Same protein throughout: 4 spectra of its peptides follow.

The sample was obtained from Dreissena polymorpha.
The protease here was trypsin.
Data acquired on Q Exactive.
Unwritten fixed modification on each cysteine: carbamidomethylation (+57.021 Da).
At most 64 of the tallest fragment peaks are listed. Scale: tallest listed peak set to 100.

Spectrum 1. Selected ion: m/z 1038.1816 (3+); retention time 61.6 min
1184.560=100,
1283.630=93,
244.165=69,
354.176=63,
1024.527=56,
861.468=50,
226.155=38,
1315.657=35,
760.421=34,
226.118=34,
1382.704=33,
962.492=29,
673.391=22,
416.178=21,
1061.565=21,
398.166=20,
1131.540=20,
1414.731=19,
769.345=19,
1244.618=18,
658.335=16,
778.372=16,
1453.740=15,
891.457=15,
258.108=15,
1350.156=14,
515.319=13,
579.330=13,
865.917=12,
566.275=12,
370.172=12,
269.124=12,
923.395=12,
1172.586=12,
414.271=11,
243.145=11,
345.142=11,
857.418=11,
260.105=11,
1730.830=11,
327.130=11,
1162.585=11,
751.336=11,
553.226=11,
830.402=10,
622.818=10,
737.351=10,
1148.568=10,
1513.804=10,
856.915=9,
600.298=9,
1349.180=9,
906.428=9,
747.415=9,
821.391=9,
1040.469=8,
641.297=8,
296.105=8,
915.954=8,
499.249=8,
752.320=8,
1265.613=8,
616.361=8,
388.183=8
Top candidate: AGESAPQQPKPAGPDDLAVVCYTSGTTGLPK
Chance of being right: 0.99
Peak annotations: 1184.560 [y11], 1283.630 [y12], 244.165 [y2], 354.176 [PQQ internal], 1024.527 [y10], 861.468 [y9], 226.155 [y2-H2O], 760.421 [y8], 226.118 [PQ internal], 1382.704 [y13], 673.391 [y7], 416.178 [b5], 398.166 [b5-H2O], 769.345 [b8], 1453.740 [y14], 258.108 [b3], 515.319 [y5], 865.917 [b18++], 1172.586 [y23++], 414.271 [y4], 345.142 [b4], 857.418 [b18-NH3++], 260.105 [VC internal], 1730.830 [b18], 327.130 [b4-H2O], 1162.585 [b12], 751.336 [b8-H2O], 553.226 [PAGPDD internal], 830.402 [b17++], 856.915 [b18-H2O++], 1349.180 [y26++], 821.391 [b17-H2O++], 641.297 [b7], 752.320 [b8-NH3], 1265.613 [y12-H2O], 616.361 [y6], 388.183 [a5]

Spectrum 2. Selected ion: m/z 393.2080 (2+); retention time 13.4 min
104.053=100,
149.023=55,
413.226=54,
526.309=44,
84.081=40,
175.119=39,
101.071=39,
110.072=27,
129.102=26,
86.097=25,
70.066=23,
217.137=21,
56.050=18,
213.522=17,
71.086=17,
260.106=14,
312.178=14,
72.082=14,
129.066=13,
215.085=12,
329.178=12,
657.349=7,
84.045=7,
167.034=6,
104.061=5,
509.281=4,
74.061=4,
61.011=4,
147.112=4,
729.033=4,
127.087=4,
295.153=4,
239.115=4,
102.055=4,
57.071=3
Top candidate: GAMLTHR
Chance of being right: 0.99
Peak annotations: 104.053 [Imm-M], 413.226 [y3], 526.309 [y4], 175.119 [y1], 101.071 [a2], 110.072 [Imm-H], 86.097 [Imm-L/I], 260.106 [b3], 312.178 [y2], 129.066 [b2], 329.178 [y5++], 657.349 [y5], 509.281 [y4-NH3], 74.061 [Imm-T], 295.153 [y2-NH3], 239.115 [TH internal]

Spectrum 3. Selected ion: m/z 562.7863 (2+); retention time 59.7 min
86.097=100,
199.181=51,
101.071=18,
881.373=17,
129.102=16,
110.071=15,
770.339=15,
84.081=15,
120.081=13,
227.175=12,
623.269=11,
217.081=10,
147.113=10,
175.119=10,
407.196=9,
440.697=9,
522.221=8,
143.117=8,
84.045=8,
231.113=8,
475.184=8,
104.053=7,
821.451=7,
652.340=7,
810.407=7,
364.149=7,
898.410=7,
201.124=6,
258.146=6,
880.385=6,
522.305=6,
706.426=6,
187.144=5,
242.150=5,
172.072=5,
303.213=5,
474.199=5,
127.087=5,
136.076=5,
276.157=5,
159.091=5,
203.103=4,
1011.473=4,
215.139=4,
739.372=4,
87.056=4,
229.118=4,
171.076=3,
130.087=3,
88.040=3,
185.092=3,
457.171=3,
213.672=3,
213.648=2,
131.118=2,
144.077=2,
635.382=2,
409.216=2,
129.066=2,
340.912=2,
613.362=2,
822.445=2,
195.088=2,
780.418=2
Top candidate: LLQFTDMEK
Chance of being right: 0.99
Peak annotations: 86.097 [Imm-L/I], 199.181 [a2], 101.071 [Imm-Q], 881.373 [y7-NH3], 129.102 [y1-H2O], 770.339 [y6], 84.081 [Imm-K-NH3], 120.081 [Imm-F], 227.175 [b2], 623.269 [y5], 217.081 [TD internal], 147.113 [y1], 407.196 [y3], 440.697 [y7-H2O++], 522.221 [y4], 84.045 [Imm-E-H2O], 104.053 [Imm-M], 364.149 [FTD internal], 258.146 [y2-H2O], 880.385 [y7-H2O], 242.150 [LQ internal], 276.157 [y2], 1011.473 [y8], 130.087 [y1-NH3], 88.040 [Imm-D]

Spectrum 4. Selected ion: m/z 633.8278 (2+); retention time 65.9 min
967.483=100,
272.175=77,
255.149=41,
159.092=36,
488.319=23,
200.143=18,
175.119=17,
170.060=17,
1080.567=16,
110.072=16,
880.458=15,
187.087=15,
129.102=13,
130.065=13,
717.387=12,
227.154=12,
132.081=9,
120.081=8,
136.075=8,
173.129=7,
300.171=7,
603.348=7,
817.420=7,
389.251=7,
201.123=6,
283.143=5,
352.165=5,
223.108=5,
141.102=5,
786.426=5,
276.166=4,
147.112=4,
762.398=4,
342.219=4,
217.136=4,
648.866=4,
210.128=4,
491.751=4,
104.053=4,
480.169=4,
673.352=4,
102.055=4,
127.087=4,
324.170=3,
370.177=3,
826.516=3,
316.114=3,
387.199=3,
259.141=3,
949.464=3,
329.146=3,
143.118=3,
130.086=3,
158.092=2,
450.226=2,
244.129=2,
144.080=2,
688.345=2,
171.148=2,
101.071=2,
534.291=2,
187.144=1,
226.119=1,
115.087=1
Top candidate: WISYNDVLTR
Chance of being right: 0.99
Peak annotations: 967.483 [y8], 272.175 [a2], 159.092 [Imm-W], 488.319 [y4], 175.119 [y1], 1080.567 [y9], 880.458 [y7], 717.387 [y6], 136.075 [Imm-Y], 173.129 [IS-CO internal], 300.171 [b2], 603.348 [y5], 389.251 [y3], 201.123 [IS internal], 276.166 [y2], 480.169 [SYND internal], 387.199 [b3], 259.141 [y2-NH3], 329.146 [NDV internal], 158.092 [y1-NH3]

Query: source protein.
long-chain-fatty-acid--CoA ligase (DPMN_041282, A0A9D4CYI0).

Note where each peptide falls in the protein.
WISYNDVLTR (112-121), LLQFTDMEK (235-243), AGESAPQQPKPAGPDDLAVVCYTSGTTGLPK (244-274), GAMLTHR (275-281).

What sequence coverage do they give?
14% coverage, from 57 of 394 residues.